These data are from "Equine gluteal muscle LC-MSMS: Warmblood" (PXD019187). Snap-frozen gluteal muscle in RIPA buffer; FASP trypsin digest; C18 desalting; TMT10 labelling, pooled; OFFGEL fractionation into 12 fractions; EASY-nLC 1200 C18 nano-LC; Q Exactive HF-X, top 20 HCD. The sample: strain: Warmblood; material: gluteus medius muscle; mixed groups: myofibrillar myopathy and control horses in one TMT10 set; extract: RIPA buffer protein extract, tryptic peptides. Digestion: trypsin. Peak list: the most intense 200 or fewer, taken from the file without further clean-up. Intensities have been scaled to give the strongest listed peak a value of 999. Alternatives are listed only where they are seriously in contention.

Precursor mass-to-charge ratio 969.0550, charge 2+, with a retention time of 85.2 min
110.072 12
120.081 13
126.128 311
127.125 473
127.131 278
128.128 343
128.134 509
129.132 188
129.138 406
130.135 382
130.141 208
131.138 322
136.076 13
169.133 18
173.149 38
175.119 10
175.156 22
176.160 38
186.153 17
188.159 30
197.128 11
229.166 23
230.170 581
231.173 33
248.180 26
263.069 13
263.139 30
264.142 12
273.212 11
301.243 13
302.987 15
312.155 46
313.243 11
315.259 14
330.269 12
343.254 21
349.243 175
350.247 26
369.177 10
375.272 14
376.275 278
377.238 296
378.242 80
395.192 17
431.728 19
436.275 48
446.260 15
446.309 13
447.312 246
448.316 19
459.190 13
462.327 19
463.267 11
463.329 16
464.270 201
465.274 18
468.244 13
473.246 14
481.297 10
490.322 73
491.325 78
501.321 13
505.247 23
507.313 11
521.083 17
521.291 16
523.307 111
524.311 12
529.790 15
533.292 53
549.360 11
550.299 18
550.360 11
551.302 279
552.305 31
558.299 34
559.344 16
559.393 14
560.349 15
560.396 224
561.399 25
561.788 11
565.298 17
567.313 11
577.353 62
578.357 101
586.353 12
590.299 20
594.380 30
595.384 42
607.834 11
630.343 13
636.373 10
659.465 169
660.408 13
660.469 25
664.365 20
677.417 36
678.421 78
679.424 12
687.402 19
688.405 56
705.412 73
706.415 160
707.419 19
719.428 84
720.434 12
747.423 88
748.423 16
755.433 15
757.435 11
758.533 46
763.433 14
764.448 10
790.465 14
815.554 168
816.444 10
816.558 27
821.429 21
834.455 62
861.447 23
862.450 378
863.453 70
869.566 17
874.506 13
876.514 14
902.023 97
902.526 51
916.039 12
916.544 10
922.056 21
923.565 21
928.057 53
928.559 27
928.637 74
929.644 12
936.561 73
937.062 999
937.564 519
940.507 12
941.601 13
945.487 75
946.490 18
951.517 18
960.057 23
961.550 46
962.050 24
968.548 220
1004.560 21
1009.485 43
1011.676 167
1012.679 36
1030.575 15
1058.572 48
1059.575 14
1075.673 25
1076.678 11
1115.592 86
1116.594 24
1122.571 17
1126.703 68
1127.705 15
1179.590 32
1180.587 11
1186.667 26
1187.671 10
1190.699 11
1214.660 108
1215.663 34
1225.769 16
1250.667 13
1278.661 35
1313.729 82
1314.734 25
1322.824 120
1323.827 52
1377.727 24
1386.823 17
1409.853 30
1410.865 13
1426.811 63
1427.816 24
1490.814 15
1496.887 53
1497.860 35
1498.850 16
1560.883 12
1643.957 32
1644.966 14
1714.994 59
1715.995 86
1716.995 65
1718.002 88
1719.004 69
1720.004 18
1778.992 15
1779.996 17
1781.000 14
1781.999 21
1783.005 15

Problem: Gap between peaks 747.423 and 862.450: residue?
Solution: The two peaks differ by 115.027; this matches aspartate (D), residue mass 115.027.

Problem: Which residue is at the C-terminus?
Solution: Lysine [K].

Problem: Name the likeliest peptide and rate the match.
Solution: (tmt)-FSSPVDM(ox)LGVVLAK(tmt)
Certainty: 0.99

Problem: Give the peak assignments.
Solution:
- 937.062: parent-CH4SO++
- 230.170: cleaved tag
- 937.564: parent-CH4SO++ iso1
- 128.134: reporter ion
- 127.125: reporter ion
- 129.138: reporter ion
- 130.135: reporter ion
- 862.450: b6
- 128.128: reporter ion
- 131.138: reporter ion
- 126.128: reporter ion
- 377.238: b1
- 551.302: b3
- 376.275: y1
- 127.131: reporter ion
- 447.312: y2
- 560.396: y3
- 130.141: reporter ion
- 464.270: b2
- 129.132: reporter ion
- 349.243: a1
- 659.465: y4
- 815.554: y6
- 1011.676: y8-CH4SO
- 1322.824: y11-CH4SO
- 523.307: a3
- 1214.660: b10-CH4SO
- 747.423: b5
- 1115.592: b9-CH4SO
- 719.428: a5
- 1313.729: b11-CH4SO
- 378.242: b1 iso1
- 945.487: b7-CH4SO
- 928.637: y7
- 863.453: b6 iso1
- 1126.703: y9-CH4SO
- 1426.811: b12-CH4SO
- 834.455: a6
- 1496.887: y13-CH4SO
- 533.292: b3-H2O
- 1323.827: y11-CH4SO iso1
- 1058.572: b8-CH4SO
- 436.275: a2
- 758.533: y5
- 312.155: internal PVD
- 1009.485: b7
- 1012.679: y8-CH4SO iso1
- 1278.661: b10
- 1215.663: b10-CH4SO iso1
- 231.173: cleaved tag iso1
- 1179.590: b9
- 552.305: b3 iso1
- 1409.853: y12-CH4SO
- 816.558: y6 iso1
- 350.247: a1 iso1
- 1314.734: b11-CH4SO iso1
- 660.469: y4 iso1
- 561.399: y3 iso1
- 1075.673: y8
- 1377.727: b11
- 1427.816: b12-CH4SO iso1
- 1116.594: b9-CH4SO iso1
- 960.057: parent-H2O++
- 448.316: y2 iso1
- 465.274: b2 iso1
- 946.490: b7-CH4SO iso1
- 1122.571: b8
- 1386.823: y11
- 748.423: b5 iso1
- 1225.769: y10-CH4SO
- 1127.705: y9-CH4SO iso1
- 1490.814: b12
- 446.260: b2-H2O
- 1059.575: b8-CH4SO iso1
- 1410.865: y12-CH4SO iso1
- 1250.667: a10
- 120.081: imm. F
- 630.343: b4-H2O
- 459.190: internal PVDM(ox)
- 929.644: y7 iso1
- 1560.883: y13
- 720.434: a5 iso1
- 524.311: a3 iso1
- 1190.699: y9
- 1076.678: y8 iso1
- 1180.587: b9 iso1

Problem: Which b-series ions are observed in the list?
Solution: b1, b2, b3, b5, b6, b7, b8, b9, b10, b11 and b12.

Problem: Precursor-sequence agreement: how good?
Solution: -8.0 ppm, based on a calculated m/z of 969.0627.